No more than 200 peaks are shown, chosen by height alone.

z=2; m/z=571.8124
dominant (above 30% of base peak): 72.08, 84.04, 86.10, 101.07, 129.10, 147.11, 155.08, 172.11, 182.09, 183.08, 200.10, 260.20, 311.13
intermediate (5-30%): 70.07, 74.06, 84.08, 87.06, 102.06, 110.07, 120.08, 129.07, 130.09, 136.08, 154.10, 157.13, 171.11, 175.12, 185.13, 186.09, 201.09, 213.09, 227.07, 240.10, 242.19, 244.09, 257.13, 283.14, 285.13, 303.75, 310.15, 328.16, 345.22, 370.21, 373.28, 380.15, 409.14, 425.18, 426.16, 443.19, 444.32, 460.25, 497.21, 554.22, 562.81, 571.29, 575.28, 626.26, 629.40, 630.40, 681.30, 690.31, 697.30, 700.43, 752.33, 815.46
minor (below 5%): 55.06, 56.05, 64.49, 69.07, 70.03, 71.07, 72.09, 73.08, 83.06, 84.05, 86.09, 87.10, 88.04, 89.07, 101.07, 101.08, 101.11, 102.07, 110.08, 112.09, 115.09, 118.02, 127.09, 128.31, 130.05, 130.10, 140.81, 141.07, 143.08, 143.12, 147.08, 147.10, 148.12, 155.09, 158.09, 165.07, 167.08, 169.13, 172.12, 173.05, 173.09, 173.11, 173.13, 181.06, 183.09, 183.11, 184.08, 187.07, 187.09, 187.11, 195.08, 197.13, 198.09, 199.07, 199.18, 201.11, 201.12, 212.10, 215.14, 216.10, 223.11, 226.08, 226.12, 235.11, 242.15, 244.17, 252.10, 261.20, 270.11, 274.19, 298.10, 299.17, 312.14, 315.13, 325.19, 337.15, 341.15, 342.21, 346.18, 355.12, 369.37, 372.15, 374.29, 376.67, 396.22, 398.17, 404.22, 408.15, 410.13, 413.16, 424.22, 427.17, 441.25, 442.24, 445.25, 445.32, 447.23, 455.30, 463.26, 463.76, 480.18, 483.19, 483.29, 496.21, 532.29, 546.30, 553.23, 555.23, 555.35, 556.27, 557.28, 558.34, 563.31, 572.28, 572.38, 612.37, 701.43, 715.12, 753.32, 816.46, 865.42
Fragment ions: 147.11 = y1 +K, 260.20 = y2 +L, 373.28 = y3 +L, 444.32 = y4 +A, 629.40 = y6 +GQ, 700.43 = y7 +A, 815.46 = y8 +D, 200.10 = b2 +QA, 328.16 = b3 +Q, 443.19 = b4 +D, 129.10 = y1-18, 130.09 = y1-17, 242.19 = y2-18, 555.35 = y5-17, 612.37 = y6-17, 463.26 = y9-18^2, 182.09 = b2-18, 183.08 = b2-17, 310.15 = b3-18, 311.13 = b3-17, 425.18 = b4-18, 426.16 = b4-17, 496.21 = b5-18, 497.21 = b5-17, 553.23 = b6-18, 554.22 = b6-17, 681.30 = b7-18, 752.33 = b8-18, 753.32 = b8-17, 865.42 = b9-18, 101.07 = a1, 172.11 = a2, 562.81 = p-18^2, 129.07 = int AG, 157.13 = int AL-28, 158.09 = int GQ-28, 185.13 = int AL, 186.09 = int GQ, 187.07 = int DA, 216.10 = int QD-28, 244.09 = int QD, 257.13 = int AGQ, 315.13 = int AQD, 370.21 = int GQAL, 372.15 = int QDAG, 84.04 = imm Q-17, 84.08 = imm K-17, 86.10 = imm L/I, 88.04 = imm D, 101.11 = imm K, 87.10 = imm L/I 13C, 148.12 = y1 13C, 183.09 = b2-18 13C, 184.08 = b2-17 13C, 187.09 = int GQ 13C, 201.11 = b2 13C, 261.20 = y2 13C, 312.14 = b3-17 13C, 374.29 = y3 13C, 427.17 = b4-17 13C, 445.32 = y4 13C, 463.76 = y9-18^2 13C, 555.23 = b6-17 13C, 563.31 = p-18^2 13C, 630.40 = y6 13C, 701.43 = y7 13C, 816.46 = y8 13C
Plausible peptides:
* QAQDAGQALLK: 99%
Modified residues: none
Monoisotopic mass: 1141.6091 Da
Error: +1.0 ppm
Bond coverage: 8 of 10
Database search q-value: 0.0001
Protein: 2,3-bisphosphoglycerate-dependent phosphoglycerate mutase (gpmA, A0A3F3H1I0)
Observed mass: 1141.610 Da
Apparently also in the isolation window: HFPDEAAEQDDDAVR, 3+, precursor 572.25. Ions: 175.12 = y1, 274.19 = y2, 285.13 = b2, 345.22 = y3, 460.25 = y4, 575.28 = y5, 626.26 = b5, 690.31 = y6

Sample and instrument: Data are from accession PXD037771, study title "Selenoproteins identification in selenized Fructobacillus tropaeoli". The biological material was derived from Fructobacillus tropaeoli. Experimental condition: strain: CRL 2034; material: cell-free extract; medium: MRSf; time: 24 h growth; extract: size-exclusion chromatography selenium peak fraction, trypsin digest. The protease here was trypsin. The fragmentation method was HCD, and the measurements were made on Q Exactive HF.